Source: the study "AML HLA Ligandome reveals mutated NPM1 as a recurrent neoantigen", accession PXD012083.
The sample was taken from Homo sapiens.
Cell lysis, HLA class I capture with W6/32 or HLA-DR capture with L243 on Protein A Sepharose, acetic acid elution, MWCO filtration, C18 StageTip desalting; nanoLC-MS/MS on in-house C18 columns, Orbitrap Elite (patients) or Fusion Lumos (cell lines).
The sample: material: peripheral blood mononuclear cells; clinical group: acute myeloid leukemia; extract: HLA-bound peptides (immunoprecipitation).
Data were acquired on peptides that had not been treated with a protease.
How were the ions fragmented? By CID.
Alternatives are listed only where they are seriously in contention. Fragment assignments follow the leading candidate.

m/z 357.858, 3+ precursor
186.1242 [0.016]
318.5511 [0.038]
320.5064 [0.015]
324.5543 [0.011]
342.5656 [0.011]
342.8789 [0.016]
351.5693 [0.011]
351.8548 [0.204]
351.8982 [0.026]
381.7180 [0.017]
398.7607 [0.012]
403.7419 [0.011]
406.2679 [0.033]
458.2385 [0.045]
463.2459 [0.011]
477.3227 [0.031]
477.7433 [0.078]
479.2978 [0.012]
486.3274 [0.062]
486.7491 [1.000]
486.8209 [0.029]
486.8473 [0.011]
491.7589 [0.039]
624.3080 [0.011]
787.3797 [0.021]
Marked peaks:
624.3080,y(6)
787.3797,y(7)
458.2385,y(8)++
486.7491,y(9)++
381.7180,b(7)++
463.2459,b(8)++
491.7589,b(9)++
477.7433,y(9)-H2O++
351.8548,precursor-H2O+++
186.1242,GK internal
Call: VGKYGTRYGA, probability 99%
PTMs: none | Matched intensity: 81% | Bonds covered: 7 of 9 | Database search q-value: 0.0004